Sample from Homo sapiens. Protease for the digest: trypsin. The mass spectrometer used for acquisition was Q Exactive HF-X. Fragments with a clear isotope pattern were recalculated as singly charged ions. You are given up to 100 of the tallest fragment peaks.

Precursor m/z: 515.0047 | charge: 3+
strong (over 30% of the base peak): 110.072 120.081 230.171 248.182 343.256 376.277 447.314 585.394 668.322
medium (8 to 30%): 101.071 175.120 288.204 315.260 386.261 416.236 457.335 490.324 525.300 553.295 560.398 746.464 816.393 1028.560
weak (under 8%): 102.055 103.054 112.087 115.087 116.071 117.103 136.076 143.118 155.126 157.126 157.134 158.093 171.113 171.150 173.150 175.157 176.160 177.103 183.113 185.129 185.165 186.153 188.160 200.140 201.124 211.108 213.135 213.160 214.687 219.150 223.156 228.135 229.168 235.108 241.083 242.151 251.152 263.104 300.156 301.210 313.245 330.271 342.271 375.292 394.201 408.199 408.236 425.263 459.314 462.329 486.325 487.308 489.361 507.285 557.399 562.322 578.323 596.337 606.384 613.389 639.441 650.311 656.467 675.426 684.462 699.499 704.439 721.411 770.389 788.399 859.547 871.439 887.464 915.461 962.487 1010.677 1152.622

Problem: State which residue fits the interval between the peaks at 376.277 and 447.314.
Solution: Delta = 71.037; match: alanine (A) (residue mass 71.037).

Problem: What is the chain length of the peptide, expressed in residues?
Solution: Number of residues: 10.

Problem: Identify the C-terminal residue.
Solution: K, lysine.

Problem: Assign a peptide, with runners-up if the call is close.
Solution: VK[TMT6plex]QVLADIAK[TMT6plex]
Estimated confidence: 0.99

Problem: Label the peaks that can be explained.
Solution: 101.071 Imm-Q, 229.168 b2²⁺, 230.171 cleaved tag, 376.277 y1, 447.314 y2, 457.335 b2, 557.399 a3, 560.398 y3, 585.394 b3, 656.467 a4, 675.426 y4, 684.462 b4, 746.464 y5, 859.547 y6